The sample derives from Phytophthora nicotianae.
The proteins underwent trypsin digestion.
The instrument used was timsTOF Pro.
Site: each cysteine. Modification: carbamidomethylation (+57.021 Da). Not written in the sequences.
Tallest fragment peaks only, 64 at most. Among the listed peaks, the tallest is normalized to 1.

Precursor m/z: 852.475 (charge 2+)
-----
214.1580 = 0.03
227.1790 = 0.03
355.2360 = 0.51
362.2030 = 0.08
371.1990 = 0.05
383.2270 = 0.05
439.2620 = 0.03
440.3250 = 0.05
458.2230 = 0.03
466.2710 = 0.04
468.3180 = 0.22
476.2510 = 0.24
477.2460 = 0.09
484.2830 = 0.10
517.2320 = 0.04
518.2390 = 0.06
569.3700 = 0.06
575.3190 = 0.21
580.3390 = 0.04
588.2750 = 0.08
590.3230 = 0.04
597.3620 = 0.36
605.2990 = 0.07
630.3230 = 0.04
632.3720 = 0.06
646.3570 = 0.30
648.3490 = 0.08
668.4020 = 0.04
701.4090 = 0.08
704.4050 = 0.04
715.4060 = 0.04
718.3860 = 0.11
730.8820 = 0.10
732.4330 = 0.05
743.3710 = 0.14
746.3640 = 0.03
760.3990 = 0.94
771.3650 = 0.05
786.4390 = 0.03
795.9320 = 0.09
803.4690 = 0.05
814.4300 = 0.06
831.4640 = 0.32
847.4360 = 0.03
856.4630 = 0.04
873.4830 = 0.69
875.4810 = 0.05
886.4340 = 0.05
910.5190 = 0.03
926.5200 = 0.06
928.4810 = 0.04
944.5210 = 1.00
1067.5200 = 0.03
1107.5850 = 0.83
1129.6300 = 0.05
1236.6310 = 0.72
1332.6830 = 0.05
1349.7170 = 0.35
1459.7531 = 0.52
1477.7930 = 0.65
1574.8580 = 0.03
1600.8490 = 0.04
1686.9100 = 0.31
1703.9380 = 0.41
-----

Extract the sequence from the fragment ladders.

Precursor neutral mass is 1702.935 Da (m/z 852.475, charge state 2+).

Here is the y series, read from the C-terminus and starting from water plus a proton (19.018):
y 362.2030: +343.1852 = a gap (residues unknown)
y 476.2510: +114.0480 = N
y 575.3190: +99.0680 = V
y 646.3570: +71.0380 = A
y 760.3990: +114.0420 = N
y 873.4830: +113.0840 = L/I
y 944.5210: +71.0380 = A
y 1107.5850: +163.0640 = Y
y 1236.6310: +129.0460 = E
y 1349.7170: +113.0860 = L/I
Gap from the last y ion to MH+: 354.23 = a gap (residues unknown)

For the b series, read from the N-terminus and start from a proton (1.007):
b2 227.1790: +226.1717 = maybe L/I + L/I
b3 355.2360: +128.0570 = Q
b4 468.3180: +113.0820 = L/I
b5 597.3620: +129.0440 = E
b7 831.4640: +234.1020 = perhaps A + Y, or F + S, or H + P (order unknown)
b 1129.6300: +298.1660 = a gap (residues unknown)

So far the sequence reads (226.1717 Da)QLEYALNAVN(343.1852 Da), with masses in place of the unread parts. I and L are not distinguished.

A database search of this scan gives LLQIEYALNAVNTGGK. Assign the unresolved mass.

- LL: calculated 226.168, observed 226.1717
- TGGK: calculated 343.186, observed 343.1852
The whole peptide comes to 1702.925 Da, against 1702.935 measured.

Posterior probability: 0.99
Annotated peaks:
- y10, 944.5210
- y8, 760.3990
- y11, 1107.5850
- y12, 1236.6310
- y9, 873.4830
- y14-H2O, 1459.7531
- b3, 355.2360
- p, 1703.9380
- b5, 597.3620
- y13, 1349.7170
- b7, 831.4640
- y7, 646.3570
- y5, 476.2510
- b4, 468.3180
- y6, 575.3190
- y8-NH3, 743.3710
- int LQIE, 484.2830
- y14-NH3^2, 730.8820
- y15^2, 795.9320
- y4, 362.2030
- a5, 569.3700
- y10-H2O, 926.5200
- b7-NH3, 814.4300
- b10, 1129.6300
- a7, 803.4690
- a4, 440.3250
- y13-NH3, 1332.6830
- b5-NH3, 580.3390
- y9-NH3, 856.4630
- b2, 227.1790